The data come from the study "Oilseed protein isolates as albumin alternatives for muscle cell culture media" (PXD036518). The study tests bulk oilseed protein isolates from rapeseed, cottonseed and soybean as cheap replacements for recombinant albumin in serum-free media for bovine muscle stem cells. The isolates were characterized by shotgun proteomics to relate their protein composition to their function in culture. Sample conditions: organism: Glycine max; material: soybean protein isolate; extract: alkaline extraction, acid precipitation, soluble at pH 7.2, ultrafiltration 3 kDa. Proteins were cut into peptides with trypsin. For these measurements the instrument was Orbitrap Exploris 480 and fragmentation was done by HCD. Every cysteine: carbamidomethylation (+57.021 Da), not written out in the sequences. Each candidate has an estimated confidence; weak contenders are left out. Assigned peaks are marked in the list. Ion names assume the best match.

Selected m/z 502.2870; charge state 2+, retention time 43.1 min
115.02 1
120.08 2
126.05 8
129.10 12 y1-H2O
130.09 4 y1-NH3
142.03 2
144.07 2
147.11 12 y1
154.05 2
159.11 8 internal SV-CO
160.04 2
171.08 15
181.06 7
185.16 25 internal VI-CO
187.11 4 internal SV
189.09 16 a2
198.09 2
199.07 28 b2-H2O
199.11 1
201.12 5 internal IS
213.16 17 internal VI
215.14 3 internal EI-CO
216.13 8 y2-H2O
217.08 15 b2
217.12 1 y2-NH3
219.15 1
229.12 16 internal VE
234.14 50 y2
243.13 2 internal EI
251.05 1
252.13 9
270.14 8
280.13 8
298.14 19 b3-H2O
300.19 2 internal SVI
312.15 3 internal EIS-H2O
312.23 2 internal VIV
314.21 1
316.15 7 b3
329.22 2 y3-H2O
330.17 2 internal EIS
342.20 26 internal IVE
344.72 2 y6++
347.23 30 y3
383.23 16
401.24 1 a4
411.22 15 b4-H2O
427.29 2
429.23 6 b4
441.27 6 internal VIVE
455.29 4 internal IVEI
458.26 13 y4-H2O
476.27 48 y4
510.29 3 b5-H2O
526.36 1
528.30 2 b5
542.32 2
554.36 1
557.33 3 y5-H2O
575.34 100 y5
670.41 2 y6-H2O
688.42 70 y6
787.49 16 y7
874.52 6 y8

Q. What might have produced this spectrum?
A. ESVIVEISK
Probability correct: 0.99
Competing matches: none

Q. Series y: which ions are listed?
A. y1, y2, y3, y4, y5, y6, y7 and y8.